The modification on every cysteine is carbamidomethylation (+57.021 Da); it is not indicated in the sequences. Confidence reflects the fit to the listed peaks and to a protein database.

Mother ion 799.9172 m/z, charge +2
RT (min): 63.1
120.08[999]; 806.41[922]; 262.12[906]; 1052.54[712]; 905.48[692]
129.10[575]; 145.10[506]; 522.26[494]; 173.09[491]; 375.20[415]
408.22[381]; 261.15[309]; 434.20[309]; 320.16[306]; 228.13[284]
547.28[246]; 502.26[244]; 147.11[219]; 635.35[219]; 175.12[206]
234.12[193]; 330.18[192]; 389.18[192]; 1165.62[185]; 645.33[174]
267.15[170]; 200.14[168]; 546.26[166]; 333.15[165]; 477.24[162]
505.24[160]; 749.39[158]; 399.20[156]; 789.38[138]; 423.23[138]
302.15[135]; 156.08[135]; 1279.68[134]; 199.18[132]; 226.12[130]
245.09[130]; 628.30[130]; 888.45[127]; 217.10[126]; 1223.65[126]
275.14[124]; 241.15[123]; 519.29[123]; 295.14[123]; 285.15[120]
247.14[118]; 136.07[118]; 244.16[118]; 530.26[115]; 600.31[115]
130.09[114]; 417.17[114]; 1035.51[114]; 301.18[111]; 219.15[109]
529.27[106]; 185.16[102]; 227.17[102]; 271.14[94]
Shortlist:
1) TAFNLFVGNLNFNK [0.99]
PTMs: none | Elemental formula: C75H111N19O20 | Explained intensity: 77% | Bonds covered: 12 of 13 | Protein's organism: Homo sapiens | Neutral mass: 1597.820 Da
Fragment ions: y1 +K at 147.11; y2 +N at 261.15; y3 +F at 408.22; y4 +N at 522.26; y5 +L at 635.35; y6 +N at 749.39; y7 +G at 806.41; y8 +V at 905.48; y9 +F at 1052.54; y10 +L at 1165.62; y11 +N at 1279.68; b2 +TA at 173.09; b3 +F at 320.16; b4 +N at 434.20; b5 +L at 547.28; y1-H2O at 129.10; y1-NH3 at 130.09; y4-NH3 at 505.24; y7-NH3 at 789.38; y8-NH3 at 888.45; y9-NH3 at 1035.51; b3-H2O at 302.15; b4-NH3 at 417.17; b5-H2O at 529.27; b5-NH3 at 530.26; a2 at 145.10; a5 at 519.29; internal NL-CO at 200.14; internal FV-CO at 219.15; internal NL at 228.13; internal FN-CO at 234.12; internal FV at 247.14; internal FN at 262.12; internal VGN at 271.14; internal GNL at 285.15; internal AFN at 333.15; internal FNL at 375.20; internal GNLN at 399.20; imm. F at 120.08

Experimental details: The sample was taken from Homo sapiens. Sample details: clinical group: histologically normal; time: fetal; material: liver; extract: basic reversed-phase peptide fractionation; method: basic reversed-phase fractionation, LTQ Orbitrap Elite; fraction: 04. Ions fragmented via HCD.